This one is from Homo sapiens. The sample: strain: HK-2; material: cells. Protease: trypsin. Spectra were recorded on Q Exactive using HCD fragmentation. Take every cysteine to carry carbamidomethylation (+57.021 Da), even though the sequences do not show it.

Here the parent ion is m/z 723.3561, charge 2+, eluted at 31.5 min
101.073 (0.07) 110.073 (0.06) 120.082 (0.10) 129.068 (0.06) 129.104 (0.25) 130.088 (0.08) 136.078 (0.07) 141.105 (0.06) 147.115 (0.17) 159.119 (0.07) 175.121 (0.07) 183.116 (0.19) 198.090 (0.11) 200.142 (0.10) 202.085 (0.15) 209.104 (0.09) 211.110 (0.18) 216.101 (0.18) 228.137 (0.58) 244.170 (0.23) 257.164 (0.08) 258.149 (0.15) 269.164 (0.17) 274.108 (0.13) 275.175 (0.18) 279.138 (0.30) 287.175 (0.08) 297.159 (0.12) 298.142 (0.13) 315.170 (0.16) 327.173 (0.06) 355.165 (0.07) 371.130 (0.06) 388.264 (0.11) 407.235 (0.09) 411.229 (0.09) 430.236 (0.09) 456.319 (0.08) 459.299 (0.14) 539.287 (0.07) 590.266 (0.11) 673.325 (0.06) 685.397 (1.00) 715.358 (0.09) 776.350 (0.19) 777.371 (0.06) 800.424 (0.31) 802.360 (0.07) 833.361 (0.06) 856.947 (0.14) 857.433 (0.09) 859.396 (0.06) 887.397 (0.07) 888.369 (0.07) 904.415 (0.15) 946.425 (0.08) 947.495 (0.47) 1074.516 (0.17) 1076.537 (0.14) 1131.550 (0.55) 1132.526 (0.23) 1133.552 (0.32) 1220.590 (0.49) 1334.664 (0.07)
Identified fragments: 1131.550: y10; 129.104: y1-H2O; 244.170: y2; 776.350: y6; 216.101: b3; 1074.516: y9; 147.115: y1; 315.170: b4; 904.415: y7; 297.159: b4-H2O; 590.266: y5; 198.090: b3-H2O; 430.236: y4; 130.088: y1-NH3; 287.175: a4; 101.073: a2; 129.068: b2
Possible sequences: {"AGSVGGLQWCGEPK": "99%"}
Mass error: +14.3 ppm
Peptide ends: one end was not made by the enzyme
Residues whose order the peaks leave open: A1-G2, G6-L7, G11-E12